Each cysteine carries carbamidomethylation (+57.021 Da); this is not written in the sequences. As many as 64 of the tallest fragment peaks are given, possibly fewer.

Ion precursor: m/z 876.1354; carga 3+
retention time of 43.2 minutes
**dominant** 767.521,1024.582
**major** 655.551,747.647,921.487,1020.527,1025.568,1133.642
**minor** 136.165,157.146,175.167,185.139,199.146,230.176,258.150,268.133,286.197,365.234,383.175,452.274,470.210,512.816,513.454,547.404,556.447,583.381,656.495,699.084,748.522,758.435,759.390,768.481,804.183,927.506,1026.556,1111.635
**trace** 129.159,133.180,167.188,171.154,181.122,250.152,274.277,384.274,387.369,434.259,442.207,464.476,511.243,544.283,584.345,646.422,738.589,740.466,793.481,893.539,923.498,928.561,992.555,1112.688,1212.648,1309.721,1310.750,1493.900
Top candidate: KTAQDTLYVLPSPTSPCPSPVLVR (prob. 0.60)
Labelled peaks:
927.506	y8
1024.582	y9
1212.648	y11
1309.721	y12
544.283	b5
921.487	b8
1020.527	b9
1133.642	b10

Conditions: The sample: run type: standard. Fragmentation technique: HCD. Source: synthetic peptides.